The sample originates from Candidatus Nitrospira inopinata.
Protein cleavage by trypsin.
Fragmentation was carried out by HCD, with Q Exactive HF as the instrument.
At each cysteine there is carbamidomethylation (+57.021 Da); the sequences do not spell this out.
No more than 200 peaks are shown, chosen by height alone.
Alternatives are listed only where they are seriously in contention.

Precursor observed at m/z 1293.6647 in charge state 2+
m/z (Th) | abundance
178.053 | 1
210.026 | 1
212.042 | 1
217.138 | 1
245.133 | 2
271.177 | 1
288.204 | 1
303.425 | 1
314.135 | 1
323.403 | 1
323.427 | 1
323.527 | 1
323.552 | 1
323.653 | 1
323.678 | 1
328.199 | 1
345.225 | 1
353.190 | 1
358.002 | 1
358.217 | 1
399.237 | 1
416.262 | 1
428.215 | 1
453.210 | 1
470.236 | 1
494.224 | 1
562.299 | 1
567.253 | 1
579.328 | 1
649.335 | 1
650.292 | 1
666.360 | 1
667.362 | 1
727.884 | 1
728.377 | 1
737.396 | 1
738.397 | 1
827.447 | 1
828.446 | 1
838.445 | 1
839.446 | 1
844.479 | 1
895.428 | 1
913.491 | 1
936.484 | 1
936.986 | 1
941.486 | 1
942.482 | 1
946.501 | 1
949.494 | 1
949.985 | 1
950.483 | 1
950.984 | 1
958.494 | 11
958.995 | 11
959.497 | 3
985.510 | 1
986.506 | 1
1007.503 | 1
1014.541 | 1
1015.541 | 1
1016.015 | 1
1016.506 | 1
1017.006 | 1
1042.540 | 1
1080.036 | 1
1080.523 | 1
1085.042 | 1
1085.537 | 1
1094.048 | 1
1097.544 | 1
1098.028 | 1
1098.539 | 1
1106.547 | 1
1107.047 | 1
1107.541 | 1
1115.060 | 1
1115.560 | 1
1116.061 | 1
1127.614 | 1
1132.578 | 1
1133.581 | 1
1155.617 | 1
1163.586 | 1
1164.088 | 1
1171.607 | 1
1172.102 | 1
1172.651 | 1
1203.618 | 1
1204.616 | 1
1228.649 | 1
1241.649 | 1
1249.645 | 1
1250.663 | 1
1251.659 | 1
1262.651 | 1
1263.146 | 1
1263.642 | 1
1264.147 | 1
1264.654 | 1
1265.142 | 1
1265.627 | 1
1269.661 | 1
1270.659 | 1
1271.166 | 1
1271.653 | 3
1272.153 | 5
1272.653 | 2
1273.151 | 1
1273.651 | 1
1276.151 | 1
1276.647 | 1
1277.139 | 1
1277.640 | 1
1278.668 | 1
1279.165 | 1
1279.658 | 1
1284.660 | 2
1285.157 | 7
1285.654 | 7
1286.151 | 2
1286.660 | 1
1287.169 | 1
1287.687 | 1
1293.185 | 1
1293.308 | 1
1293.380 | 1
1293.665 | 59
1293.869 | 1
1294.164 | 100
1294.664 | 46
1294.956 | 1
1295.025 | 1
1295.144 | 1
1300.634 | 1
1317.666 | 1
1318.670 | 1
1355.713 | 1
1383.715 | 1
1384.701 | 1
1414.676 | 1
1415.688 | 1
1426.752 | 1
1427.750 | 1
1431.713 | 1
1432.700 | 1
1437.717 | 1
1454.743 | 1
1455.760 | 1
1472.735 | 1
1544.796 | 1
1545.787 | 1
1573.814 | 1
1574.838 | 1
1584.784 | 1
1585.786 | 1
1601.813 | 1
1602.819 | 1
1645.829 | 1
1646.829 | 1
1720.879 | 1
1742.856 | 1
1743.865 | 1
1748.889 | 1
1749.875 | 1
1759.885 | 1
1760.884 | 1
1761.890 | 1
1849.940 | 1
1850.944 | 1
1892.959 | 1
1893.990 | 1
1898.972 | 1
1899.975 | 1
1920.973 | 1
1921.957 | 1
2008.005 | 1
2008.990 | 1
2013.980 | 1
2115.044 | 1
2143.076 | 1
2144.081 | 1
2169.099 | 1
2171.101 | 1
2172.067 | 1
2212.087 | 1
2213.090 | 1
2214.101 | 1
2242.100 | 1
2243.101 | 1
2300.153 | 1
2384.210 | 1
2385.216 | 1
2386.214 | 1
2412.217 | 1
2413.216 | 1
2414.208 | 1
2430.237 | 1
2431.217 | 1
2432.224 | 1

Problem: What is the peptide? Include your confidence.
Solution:
#1 MLLPTDRNTLNNAFFTASYAGLR | almost certain

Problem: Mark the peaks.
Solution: {"288.20": "y2", "345.23": "y3", "416.26": "y4", "579.33": "y5", "666.36": "y6", "737.40": "y7", "838.45": "y8", "985.51": "y9", "1132.58": "y10", "1203.62": "y11", "1317.67": "y12", "1431.71": "y13", "1544.80": "y14", "1645.83": "y15", "1759.89": "y16", "958.49": "y17++", "1016.02": "y18++", "1115.06": "y20++", "1171.61": "y21++", "245.13": "b2", "358.22": "b3", "827.45": "b7", "941.49": "b8", "1042.54": "b9", "1155.62": "b10", "1269.66": "b11", "1383.72": "b12", "1454.74": "b13", "727.88": "b13++", "1601.81": "b14", "1748.89": "b15", "1849.94": "b16", "1920.97": "b17", "2008.01": "b18", "2242.10": "b20", "2412.22": "b22", "271.18": "y2-NH3", "328.20": "y3-NH3", "399.24": "y4-NH3", "562.30": "y5-NH3", "649.34": "y6-NH3", "1300.63": "y12-NH3", "1414.68": "y13-NH3", "1742.86": "y16-NH3", "1898.97": "y17-NH3", "949.49": "y17-H2O++", "949.99": "y17-NH3++", "2013.98": "y18-NH3", "1007.50": "y18-NH3++", "2115.04": "y19-NH3", "2212.09": "y20-NH3", "1106.55": "y20-NH3++", "1437.72": "b13-NH3", "1584.78": "b14-NH3", "217.14": "a2", "913.49": "a8", "1014.54": "a9", "1355.71": "a12", "1426.75": "a13", "1573.81": "a14", "2214.10": "a20", "2384.21": "a22", "1284.66": "precursor-H2O++", "1285.16": "precursor-NH3++", "1293.67": "precursor++", "314.14": "internal PTD", "470.24": "internal PTDR", "667.36": "y6 isotope", "738.40": "y7 isotope", "828.45": "b7 isotope", "839.45": "y8 isotope", "942.48": "b8 isotope", "950.48": "y17-NH3++ isotope", "950.98": "y17-NH3++ 2nd isotope", "959.00": "y17++ isotope", "959.50": "y17++ 2nd isotope", "986.51": "y9 isotope", "1015.54": "a9 isotope", "1107.05": "y20-NH3++ isotope", "1107.54": "y20-NH3++ 2nd isotope", "1115.56": "y20++ isotope", "1116.06": "y20++ 2nd isotope", "1133.58": "y10 isotope", "1172.10": "y21++ isotope", "1204.62": "y11 isotope", "1270.66": "b11 isotope", "1285.65": "precursor-NH3++ isotope", "1286.15": "precursor-NH3++ 2nd isotope", "1286.66": "precursor-NH3++ 3rd isotope", "1294.16": "precursor++ isotope", "1294.66": "precursor++ 2nd isotope", "1318.67": "y12 isotope", "1415.69": "y13-NH3 isotope", "1427.75": "a13 isotope", "1545.79": "y14 isotope", "1585.79": "b14-NH3 isotope", "1602.82": "b14 isotope", "1646.83": "y15 isotope", "1743.87": "y16-NH3 isotope", "1760.88": "y16 isotope", "1761.89": "y16 2nd isotope", "1850.94": "b16 isotope", "1899.98": "y17-NH3 isotope", "2213.09": "y20-NH3 isotope", "2243.10": "b20 isotope", "2385.22": "a22 isotope", "2386.21": "a22 2nd isotope", "2413.22": "b22 isotope", "2414.21": "b22 2nd isotope"}

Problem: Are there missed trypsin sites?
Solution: Yes: after R7 (1 in all).

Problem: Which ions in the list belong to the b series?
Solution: b2, b3, b7, b8, b9, b10, b11, b12, b13, b14, b15, b16, b17, b18, b20 and b22.

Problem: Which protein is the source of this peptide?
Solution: Short chain amide porin (NITINOP_2921, A0A0S4KUZ2), residues 153 to 175.